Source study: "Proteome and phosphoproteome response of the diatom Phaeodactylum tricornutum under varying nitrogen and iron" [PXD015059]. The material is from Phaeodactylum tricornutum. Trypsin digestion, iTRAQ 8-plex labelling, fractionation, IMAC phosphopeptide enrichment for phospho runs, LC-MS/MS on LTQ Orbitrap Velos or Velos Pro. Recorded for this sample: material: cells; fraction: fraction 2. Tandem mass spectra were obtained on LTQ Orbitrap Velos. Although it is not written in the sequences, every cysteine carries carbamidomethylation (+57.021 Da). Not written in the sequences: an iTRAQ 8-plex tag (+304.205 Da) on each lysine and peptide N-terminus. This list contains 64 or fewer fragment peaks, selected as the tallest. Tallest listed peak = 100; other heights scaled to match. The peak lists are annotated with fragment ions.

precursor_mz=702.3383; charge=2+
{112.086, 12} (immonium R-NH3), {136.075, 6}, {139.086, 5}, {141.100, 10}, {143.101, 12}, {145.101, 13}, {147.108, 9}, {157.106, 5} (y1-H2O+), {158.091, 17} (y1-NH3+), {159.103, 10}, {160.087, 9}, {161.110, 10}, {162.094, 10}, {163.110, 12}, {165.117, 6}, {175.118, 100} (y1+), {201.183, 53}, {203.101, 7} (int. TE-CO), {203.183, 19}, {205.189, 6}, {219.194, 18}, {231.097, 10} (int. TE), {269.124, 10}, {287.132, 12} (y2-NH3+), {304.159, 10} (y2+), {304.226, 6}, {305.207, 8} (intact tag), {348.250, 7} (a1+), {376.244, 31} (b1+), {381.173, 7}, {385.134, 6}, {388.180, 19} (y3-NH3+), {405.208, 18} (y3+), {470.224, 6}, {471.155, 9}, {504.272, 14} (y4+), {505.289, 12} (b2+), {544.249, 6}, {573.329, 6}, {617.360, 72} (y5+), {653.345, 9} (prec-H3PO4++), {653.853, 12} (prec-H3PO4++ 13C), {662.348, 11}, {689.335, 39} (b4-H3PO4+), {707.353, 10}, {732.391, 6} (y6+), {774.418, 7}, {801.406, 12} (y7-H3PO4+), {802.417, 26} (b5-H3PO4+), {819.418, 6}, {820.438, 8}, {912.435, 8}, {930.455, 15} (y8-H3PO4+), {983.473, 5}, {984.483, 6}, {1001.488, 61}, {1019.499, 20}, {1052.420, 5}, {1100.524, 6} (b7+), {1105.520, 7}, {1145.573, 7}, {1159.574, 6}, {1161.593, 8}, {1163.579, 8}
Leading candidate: AES[+79.9663]DLVTER, probability 0.99
Mods: phosphorylation on S3; Chemical formula: C48[13C]7H95N15[15N]O24P; Theoretical neutral mass: 1402.6648 Da; Matched intensity: 52%; Observed mass: 1402.662 Da; Order not shown by the fragments: none